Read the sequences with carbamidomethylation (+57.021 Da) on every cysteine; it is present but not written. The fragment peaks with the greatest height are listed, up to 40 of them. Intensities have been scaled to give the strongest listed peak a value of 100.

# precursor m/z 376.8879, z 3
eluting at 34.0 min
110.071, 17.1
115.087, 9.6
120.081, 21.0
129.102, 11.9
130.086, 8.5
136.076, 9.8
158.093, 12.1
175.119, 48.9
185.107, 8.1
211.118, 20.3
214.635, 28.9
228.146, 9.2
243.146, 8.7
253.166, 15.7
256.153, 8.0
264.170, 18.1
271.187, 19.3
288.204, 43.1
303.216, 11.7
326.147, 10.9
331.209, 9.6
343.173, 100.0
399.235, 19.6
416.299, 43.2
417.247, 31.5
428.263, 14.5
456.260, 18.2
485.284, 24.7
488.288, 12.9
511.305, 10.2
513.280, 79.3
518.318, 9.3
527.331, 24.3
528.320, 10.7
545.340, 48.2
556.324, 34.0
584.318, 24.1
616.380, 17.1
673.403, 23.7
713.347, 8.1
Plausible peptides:
1. ARDLGAELRK (prob. 99%)
PTMs: none
Elemental formula: C47H85N17O15
Calculated mass: 1127.6411 Da
Precursor mass error: +0.7 ppm
Share of listed intensity explained: 63%
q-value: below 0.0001
Protein: Glycine--tRNA ligase (glyQS, P9WFV7)
Residues: 385-394
Organism: Mycobacterium tuberculosis
Precursor neutral mass: 1127.642 Da
Order not fixed by the main ion series: A1-R2, R9-K10
Fragment ions: 343.173 is b3+ | 513.280 is b5+ | 545.340 is y4+ | 416.299 is y3+ | 556.324 is a6+ | 485.284 is a5+ | 527.331 is y4-H2O+ | 584.318 is b6+ | 673.403 is y6+ | 211.118 is b2-NH3+ | 399.235 is int(ELR) | 456.260 is b4+ | 264.170 is y4-H2O++ | 616.380 is y5+ | 428.263 is a4+ | 129.102 is y1-H2O+ | 303.216 is y2+ | 326.147 is b3-NH3+ | 528.320 is y4-NH3+ | 228.146 is b2+ | 130.086 is y1-NH3+

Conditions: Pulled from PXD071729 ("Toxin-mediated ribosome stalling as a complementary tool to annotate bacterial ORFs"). The sample derives from Mycobacterium tuberculosis H37Rv. Peptides were generated by digestion with trypsin. Spectra were acquired on Orbitrap Eclipse.